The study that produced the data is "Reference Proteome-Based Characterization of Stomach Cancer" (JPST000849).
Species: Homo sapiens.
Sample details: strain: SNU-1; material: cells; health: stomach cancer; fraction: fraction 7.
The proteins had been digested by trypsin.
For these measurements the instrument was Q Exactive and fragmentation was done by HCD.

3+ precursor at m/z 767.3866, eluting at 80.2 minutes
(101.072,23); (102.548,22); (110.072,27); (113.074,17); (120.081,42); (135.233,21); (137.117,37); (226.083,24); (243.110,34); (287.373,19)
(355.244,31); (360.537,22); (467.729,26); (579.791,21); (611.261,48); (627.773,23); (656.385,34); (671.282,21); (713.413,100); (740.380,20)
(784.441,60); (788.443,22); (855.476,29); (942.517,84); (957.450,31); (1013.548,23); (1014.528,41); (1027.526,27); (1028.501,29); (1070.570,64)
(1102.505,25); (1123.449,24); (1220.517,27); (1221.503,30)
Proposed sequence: ETGFHLTTTNQGASAAGPGFSLK[Label:13C(6)15N(2)] [0.90]
Explained intensity: 54%; Bonds covered: 9 of 22; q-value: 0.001; Precursor neutral mass: 2299.138 Da
Annotated peaks: 101.07 is immonium Q, 110.07 is immonium H, 120.08 is immonium F, 137.12 is y1-H2O, 243.11 is int(NQ), 355.24 is y3, 656.39 is y6, 713.41 is y7, 784.44 is y8, 855.48 is y9, 942.52 is y10, 1013.55 is y11, 1070.57 is y12, 1102.51 is b10